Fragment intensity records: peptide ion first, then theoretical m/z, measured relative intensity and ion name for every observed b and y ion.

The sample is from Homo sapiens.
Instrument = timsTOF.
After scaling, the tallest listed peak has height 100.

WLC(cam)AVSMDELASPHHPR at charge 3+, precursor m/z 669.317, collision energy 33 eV
272.1717 ... 100 (y2)
322.1748 ... 47 (y5(2+))
409.2306 ... 41 (y3)
460.2013 ... 37 (b3)
531.2384 ... 19 (b4)
546.2896 ... 47 (y4)
579.7861 ... 84 (y10(2+))
630.3068 ... 57 (b5)
643.3423 ... 44 (y5)
688.8224 ... 71 (y12(2+))
730.3743 ... 33 (y6)
738.3566 ... 49 (y13(2+))
773.8752 ... 73 (y14(2+))
801.4114 ... 42 (y7)
853.8905 ... 71 (y15(2+))
910.4326 ... 48 (y16(2+))
1043.5381 ... 35 (y9)
1092.4489 ... 43 (b9)
1158.5651 ... 51 (y10)
1205.5330 ... 20 (b10)
1376.6376 ... 27 (y12)
1546.7430 ... 55 (y14)

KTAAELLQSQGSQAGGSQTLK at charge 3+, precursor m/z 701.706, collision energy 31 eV
260.1969 ... 35 (y2)
301.1870 ... 28 (b3)
307.6790 ... 16 (b6(2+))
361.2445 ... 33 (y3)
364.2211 ... 32 (b7(2+))
372.2242 ... 18 (b4)
381.2112 ... 24 (y8(2+))
428.2504 ... 48 (b8(2+))
445.2405 ... 28 (y9(2+))
471.7664 ... 31 (b9(2+))
488.7565 ... 63 (y10(2+))
489.3031 ... 15 (y4)
501.2668 ... 35 (b5)
517.2673 ... 38 (y11(2+))
535.7957 ... 33 (b10(2+))
564.3064 ... 65 (b11(2+))
576.3351 ... 24 (y5)
581.2966 ... 39 (y12(2+))
607.8224 ... 43 (b12(2+))
614.3508 ... 40 (b6)
624.8126 ... 32 (y13(2+))
633.3566 ... 33 (y6)
671.8517 ... 8 (b13(2+))
688.8419 ... 30 (y14(2+))
690.3781 ... 100 (y7)
707.3702 ... 25 (b14(2+))
727.4349 ... 37 (b7)
735.8810 ... 52 (b15(2+))
745.3839 ... 18 (y15(2+))
761.4152 ... 94 (y8)
801.9259 ... 11 (y16(2+))
855.4935 ... 13 (b8)
866.4472 ... 27 (y17(2+))
889.4738 ... 17 (y9)
922.4609 ... 31 (b19(2+))
942.5255 ... 17 (b9)
976.5058 ... 26 (y10)
979.0029 ... 27 (b20(2+))
1033.5272 ... 26 (y11)
1070.5841 ... 17 (b10)
1127.6055 ... 11 (b11)
1161.5858 ... 12 (y12)
1214.6376 ... 23 (b12)
1248.6179 ... 24 (y13)
1413.7333 ... 14 (b14)

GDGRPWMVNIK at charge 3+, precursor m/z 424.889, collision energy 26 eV
386.1783 ... 31 (b4)
450.2133 ... 31 (b8(2+))
473.3082 ... 38 (y4)
550.8053 ... 58 (y9(2+))
604.3487 ... 52 (y5)
608.3188 ... 100 (y10(2+))
669.3104 ... 38 (b6)
790.4280 ... 27 (y6)

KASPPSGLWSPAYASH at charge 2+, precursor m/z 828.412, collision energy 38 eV
287.1714 ... 64 (b3)
314.1459 ... 100 (y3)
477.2092 ... 55 (y4)
481.2769 ... 40 (b5)
548.2463 ... 65 (y5)
625.3304 ... 51 (b7)
645.2991 ... 42 (y6)
732.3311 ... 45 (y7)
918.4105 ... 32 (y8)
924.4938 ... 61 (b9)
1011.5258 ... 33 (b10)
1272.6007 ... 61 (y12)
1369.6536 ... 24 (y13)

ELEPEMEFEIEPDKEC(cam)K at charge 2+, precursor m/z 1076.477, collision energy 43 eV
307.1435 ... 61 (y2)
564.2810 ... 60 (y4)
729.3124 ... 100 (b6)
776.3607 ... 90 (y6)
858.3550 ... 47 (b7)
905.4033 ... 48 (y7)
1134.4659 ... 41 (b9)
1247.5500 ... 40 (b10)
1376.5927 ... 35 (b11)

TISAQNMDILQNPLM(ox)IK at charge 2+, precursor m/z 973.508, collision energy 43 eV
302.1711 ... 60 (b3)
373.2082 ... 86 (b4)
407.2323 ... 64 (y3)
520.3163 ... 63 (y4)
615.3097 ... 56 (b6)
617.3691 ... 100 (y5)
731.4120 ... 43 (y6)
746.3502 ... 68 (b7)
859.4706 ... 27 (y7)
972.5547 ... 63 (y8)
974.4612 ... 65 (b9)
1085.6387 ... 76 (y9)
1200.6656 ... 19 (y10)
1329.6467 ... 52 (b12)
1445.7490 ... 75 (y12)

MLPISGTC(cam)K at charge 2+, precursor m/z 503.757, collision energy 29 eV
245.1318 ... 40 (b2)
307.1435 ... 41 (y2)
408.1911 ... 27 (y3)
455.2686 ... 54 (b4)
465.2126 ... 40 (y4)
552.2446 ... 90 (y5)
599.3221 ... 20 (b6)
665.3287 ... 66 (y6)
700.3698 ... 12 (b7)
762.3815 ... 100 (y7)
875.4655 ... 12 (y8)

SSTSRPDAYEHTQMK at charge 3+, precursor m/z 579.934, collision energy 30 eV
278.1533 ... 14 (y2)
387.1842 ... 67 (y6(2+))
401.6881 ... 67 (b8(2+))
468.7158 ... 57 (y7(2+))
504.2344 ... 52 (y8(2+))
507.2596 ... 23 (y4)
519.2521 ... 18 (b5)
610.2742 ... 58 (y10(2+))
616.2706 ... 25 (b11(2+))
644.3185 ... 100 (y5)
666.7944 ... 43 (b12(2+))
730.8237 ... 39 (b13(2+))
731.3318 ... 92 (b7)
731.8408 ... 24 (y12(2+))
773.3610 ... 23 (y6)
782.3646 ... 46 (y13(2+))
796.3439 ... 44 (b14(2+))
802.3690 ... 36 (b8)
825.8807 ... 35 (y14(2+))
965.4323 ... 24 (b9)
1007.4615 ... 35 (y8)
1094.4749 ... 20 (b10)
1219.5413 ... 13 (y10)
1231.5338 ... 14 (b11)

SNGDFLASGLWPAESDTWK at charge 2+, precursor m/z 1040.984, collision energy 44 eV
521.1990 ... 22 (b5)
634.2831 ... 61 (b6)
636.2988 ... 100 (y5)
705.3203 ... 42 (b7)
792.3522 ... 57 (b8)
933.4312 ... 49 (y8)
962.4578 ... 39 (b10)
1119.5105 ... 36 (y9)
1148.5371 ... 40 (b11)
1232.5946 ... 60 (y10)
1289.6161 ... 30 (y11)
1376.6481 ... 46 (y12)